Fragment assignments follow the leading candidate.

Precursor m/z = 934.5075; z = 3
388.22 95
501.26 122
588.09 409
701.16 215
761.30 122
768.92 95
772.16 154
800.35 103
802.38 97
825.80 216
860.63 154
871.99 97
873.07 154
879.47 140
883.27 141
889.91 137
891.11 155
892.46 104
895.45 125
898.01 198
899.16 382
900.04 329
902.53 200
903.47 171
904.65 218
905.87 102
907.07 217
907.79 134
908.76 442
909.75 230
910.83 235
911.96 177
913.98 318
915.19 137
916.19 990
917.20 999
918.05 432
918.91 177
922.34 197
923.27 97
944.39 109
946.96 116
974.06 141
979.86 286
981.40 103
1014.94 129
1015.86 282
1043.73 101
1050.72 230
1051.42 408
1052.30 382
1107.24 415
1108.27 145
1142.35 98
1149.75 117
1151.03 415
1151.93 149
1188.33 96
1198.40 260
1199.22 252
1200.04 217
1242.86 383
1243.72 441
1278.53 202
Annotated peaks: 388.22 = y4 | 501.26 = y5 +L | 588.09 = y6 +S | 1149.75 = y24²⁺ | 1243.72 = b13 | 944.39 = b19²⁺ | 1015.86 = b21²⁺ +AA | 1051.42 = b22²⁺ +A | 1151.03 = b24²⁺ +LS
Suggested sequence: YGIAVGNTPGVLTETTAELAAALSLAAAR 0.90
Modifications: none
Theoretical neutral mass: 2800.4971 Da
Precursor error: +1.3 ppm
Order taken from the database: Y1-V5, G6-T13, E14-L19, A26-R29

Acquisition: The digest was prepared with trypsin. Spectra were acquired by CID fragmentation. The fragment scans are low resolution (about ±0.5 m/z).